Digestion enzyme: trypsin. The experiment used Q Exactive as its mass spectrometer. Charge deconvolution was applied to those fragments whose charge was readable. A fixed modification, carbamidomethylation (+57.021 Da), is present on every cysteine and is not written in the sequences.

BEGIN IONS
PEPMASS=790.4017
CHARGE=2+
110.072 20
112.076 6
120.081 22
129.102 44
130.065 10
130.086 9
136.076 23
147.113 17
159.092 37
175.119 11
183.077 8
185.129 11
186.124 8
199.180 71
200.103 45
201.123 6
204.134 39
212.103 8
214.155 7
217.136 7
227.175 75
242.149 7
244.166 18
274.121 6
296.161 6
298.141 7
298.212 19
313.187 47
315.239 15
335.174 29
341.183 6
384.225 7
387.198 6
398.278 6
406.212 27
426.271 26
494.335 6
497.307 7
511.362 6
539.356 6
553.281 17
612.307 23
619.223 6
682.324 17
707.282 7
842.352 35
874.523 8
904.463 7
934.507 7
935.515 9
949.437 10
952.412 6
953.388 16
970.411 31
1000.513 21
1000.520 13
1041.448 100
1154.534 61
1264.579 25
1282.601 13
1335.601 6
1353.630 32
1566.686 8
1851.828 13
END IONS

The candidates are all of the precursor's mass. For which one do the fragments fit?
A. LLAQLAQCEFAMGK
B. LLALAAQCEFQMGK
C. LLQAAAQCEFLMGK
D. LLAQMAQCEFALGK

LLAQLAQCEFAMGK, candidate A.

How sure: 99%
Fragment matches:
m/z 120.081: imm. F
m/z 129.102: y1-H2O
m/z 130.086: y1-NH3
m/z 147.113: y1
m/z 185.129: LA internal
m/z 186.124: y2-H2O
m/z 199.180: a2
m/z 200.103: AQ internal
m/z 204.134: y2
m/z 214.155: QL-CO internal
m/z 227.175: b2
m/z 242.149: QL internal
m/z 298.212: b3
m/z 313.187: LAQ internal
m/z 335.174: y3
m/z 384.225: AQLA internal
m/z 398.278: a4
m/z 406.212: y4
m/z 426.271: b4
m/z 511.362: a5
m/z 539.356: b5
m/z 553.281: y5
m/z 682.324: y6
m/z 842.352: y7
m/z 953.388: y8-NH3
m/z 970.411: y8
m/z 1041.448: y9
m/z 1154.534: y10
m/z 1264.579: y11-H2O
m/z 1282.601: y11
m/z 1353.630: y12